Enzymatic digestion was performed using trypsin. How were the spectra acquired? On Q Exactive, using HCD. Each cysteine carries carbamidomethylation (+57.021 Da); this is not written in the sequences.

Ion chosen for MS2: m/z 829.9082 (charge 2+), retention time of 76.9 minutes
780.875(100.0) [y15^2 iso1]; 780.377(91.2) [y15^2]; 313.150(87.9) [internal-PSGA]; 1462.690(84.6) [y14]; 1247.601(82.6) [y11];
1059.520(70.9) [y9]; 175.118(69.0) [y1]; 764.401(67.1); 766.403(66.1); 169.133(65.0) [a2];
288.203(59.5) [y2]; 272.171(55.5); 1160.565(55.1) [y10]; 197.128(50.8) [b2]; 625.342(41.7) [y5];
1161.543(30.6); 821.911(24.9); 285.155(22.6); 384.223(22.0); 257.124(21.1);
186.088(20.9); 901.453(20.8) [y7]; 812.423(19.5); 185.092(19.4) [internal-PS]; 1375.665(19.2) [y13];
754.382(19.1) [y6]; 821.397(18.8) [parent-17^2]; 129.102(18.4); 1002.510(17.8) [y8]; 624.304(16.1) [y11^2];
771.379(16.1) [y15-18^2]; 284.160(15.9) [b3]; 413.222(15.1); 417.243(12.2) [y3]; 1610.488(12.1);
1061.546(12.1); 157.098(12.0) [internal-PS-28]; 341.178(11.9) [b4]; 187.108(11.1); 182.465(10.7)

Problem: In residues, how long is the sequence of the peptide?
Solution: It contains 16 residues.

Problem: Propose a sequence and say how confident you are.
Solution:
- VPSGASTGTFEAHELR (confident, 99%)

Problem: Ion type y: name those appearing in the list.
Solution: y1, y2, y3, y5, y6, y7, y8, y9, y10, y11, y13, y14 and y15.

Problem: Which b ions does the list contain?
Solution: b2, b3 and b4.